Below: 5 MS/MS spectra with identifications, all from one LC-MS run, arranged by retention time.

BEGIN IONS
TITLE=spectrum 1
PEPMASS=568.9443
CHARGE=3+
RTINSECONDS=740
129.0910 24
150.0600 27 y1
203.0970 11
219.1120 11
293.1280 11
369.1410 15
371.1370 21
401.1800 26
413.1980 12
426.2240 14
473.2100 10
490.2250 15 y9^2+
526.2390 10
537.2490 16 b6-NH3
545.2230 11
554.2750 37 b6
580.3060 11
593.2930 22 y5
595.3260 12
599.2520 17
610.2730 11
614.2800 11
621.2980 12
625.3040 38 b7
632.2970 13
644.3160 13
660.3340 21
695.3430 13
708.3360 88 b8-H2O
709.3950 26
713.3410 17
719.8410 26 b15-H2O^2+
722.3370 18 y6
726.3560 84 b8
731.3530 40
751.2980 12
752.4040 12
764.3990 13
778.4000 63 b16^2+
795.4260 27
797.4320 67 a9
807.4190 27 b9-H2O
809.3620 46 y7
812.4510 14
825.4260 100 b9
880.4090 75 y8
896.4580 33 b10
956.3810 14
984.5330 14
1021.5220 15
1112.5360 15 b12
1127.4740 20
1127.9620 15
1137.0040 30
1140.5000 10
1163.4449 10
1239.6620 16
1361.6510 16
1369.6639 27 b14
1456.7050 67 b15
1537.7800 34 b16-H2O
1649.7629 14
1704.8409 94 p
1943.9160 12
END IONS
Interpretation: RGPAGDATVASEKESVM
Reliability: almost certain, 99%
Cleavages seen: 10 of 16
Organism: Homo sapiens

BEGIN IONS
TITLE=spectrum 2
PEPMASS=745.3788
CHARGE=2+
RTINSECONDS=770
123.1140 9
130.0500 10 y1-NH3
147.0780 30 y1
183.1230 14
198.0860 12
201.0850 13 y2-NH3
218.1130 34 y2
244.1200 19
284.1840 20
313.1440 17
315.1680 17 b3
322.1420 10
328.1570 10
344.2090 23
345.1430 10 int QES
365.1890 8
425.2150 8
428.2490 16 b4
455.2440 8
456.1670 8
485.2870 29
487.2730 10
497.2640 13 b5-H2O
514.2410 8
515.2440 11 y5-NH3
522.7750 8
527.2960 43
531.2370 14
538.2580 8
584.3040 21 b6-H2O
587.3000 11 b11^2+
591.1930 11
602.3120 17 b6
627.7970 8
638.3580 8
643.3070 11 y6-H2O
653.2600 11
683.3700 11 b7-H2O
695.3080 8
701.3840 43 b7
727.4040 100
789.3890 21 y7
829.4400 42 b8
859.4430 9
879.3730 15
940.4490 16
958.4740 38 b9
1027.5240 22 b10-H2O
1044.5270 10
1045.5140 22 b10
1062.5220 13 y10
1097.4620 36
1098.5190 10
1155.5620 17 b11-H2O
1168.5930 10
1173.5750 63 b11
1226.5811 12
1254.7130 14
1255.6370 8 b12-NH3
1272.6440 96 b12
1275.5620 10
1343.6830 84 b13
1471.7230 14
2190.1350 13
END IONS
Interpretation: KDALSSVQESQVAQ
Reliability: almost certain, 99%
Cleavages seen: 10 of 13
Organism: Homo sapiens

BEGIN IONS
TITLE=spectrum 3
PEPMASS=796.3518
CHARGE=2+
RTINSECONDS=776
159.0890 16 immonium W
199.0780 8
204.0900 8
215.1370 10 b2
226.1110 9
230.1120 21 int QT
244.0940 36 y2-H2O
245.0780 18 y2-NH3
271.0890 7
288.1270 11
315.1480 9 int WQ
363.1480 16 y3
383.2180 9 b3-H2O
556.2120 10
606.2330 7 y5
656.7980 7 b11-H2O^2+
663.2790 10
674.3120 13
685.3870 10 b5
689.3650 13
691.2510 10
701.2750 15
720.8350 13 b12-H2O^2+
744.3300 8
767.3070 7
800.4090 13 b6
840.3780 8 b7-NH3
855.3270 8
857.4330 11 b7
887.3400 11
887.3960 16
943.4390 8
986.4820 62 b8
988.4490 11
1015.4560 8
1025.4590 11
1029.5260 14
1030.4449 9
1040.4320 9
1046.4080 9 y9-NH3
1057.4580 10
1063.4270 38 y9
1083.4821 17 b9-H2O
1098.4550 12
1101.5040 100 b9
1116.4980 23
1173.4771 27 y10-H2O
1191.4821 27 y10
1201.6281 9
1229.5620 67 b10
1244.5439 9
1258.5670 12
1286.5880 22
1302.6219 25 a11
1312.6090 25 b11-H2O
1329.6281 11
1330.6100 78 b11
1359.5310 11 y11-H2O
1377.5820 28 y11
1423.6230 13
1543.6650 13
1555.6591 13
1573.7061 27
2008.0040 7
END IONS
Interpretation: LTWQRDGEDQTQD
Reliability: almost certain, 99%
Cleavages seen: 10 of 12

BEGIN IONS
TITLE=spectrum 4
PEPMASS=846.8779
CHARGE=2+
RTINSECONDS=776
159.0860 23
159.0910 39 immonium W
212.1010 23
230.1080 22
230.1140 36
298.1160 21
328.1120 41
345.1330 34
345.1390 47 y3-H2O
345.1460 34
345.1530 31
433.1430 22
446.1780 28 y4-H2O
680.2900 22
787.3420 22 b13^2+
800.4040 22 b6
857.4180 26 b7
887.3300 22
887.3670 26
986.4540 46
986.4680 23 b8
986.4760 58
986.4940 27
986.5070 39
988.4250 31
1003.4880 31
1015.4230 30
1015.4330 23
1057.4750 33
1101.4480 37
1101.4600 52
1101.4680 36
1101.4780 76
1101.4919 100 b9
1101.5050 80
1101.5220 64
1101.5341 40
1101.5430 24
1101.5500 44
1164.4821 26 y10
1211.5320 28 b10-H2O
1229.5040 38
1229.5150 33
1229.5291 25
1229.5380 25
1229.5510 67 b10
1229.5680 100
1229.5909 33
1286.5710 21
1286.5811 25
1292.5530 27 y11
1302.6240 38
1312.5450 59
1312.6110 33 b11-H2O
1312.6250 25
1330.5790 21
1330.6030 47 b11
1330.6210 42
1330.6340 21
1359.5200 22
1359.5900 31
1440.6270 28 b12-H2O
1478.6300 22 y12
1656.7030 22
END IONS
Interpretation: LTWQRDGEDQTQDT
Reliability: almost certain, 99%
Cleavages seen: 10 of 13

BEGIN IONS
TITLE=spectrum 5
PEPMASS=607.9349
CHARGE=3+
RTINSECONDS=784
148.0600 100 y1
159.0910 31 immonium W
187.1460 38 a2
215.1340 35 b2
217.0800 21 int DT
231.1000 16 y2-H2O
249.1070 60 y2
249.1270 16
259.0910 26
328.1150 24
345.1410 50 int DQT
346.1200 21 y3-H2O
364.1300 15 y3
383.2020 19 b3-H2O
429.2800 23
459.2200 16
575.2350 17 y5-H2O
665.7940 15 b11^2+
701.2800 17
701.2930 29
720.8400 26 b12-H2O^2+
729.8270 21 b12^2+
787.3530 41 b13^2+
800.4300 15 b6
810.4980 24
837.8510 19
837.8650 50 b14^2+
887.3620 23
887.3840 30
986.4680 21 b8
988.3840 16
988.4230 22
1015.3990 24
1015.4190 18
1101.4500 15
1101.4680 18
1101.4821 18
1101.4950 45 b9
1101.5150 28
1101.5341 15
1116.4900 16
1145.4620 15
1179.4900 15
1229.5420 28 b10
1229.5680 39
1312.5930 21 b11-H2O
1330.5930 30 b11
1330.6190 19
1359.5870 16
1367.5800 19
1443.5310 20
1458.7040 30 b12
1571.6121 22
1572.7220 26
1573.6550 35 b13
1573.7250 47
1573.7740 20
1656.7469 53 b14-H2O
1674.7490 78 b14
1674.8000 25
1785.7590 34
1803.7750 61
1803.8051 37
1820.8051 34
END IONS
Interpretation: LTWQRDGEDQTQDTE
Reliability: almost certain, 99%
Cleavages seen: 9 of 14

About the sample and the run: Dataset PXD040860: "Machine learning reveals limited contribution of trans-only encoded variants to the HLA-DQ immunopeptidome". Biological source: Homo sapiens. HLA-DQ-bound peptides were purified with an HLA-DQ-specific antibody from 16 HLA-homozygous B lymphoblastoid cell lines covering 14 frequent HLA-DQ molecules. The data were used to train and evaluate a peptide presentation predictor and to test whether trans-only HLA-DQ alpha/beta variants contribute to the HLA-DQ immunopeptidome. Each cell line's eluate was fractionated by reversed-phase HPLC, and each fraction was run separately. Sample conditions: run type: fraction series; strain: IHW09023; material: HLA-homozygous B lymphoblastoid cells; medium: RPMI with 15% fetal bovine serum and sodium pyruvate; extract: HLA-DQ-bound peptides (SPVL3 antibody affinity eluate); fraction: RP-HPLC fraction 17. No protease step here; the peptides were measured undigested. For these measurements the instrument was TripleTOF 5600.